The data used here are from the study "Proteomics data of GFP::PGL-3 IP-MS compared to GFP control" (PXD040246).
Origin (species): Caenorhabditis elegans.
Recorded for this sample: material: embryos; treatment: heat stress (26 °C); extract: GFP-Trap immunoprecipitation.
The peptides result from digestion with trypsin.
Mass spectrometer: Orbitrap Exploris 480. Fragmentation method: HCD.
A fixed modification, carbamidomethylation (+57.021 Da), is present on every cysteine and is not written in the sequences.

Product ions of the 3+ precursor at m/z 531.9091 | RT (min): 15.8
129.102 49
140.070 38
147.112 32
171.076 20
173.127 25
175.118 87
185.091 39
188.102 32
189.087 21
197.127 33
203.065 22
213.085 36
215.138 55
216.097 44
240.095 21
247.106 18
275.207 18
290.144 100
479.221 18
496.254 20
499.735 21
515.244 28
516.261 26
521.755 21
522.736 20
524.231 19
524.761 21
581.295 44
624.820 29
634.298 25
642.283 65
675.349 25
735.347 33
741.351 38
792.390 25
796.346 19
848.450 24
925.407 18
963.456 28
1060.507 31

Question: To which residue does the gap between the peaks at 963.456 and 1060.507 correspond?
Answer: It works out to 97.051, which fits proline (P) (residue mass 97.053).

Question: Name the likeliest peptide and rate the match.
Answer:
* ETSDTPDLTDDEKK | 0.99

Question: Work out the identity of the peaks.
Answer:
y1-H2O 129.102
y1 147.112
b2-H2O 213.085
y2 275.207
y9-H2O 2+ 521.755
y5 634.298
y6 735.347
y8 963.456
y9 1060.507

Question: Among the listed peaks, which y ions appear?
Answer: y1, y2, y5, y6, y8 and y9.

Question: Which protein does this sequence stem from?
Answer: Cns1/TTC4 wheel domain-containing protein (ttc-4, Q09974), residues 202 to 215.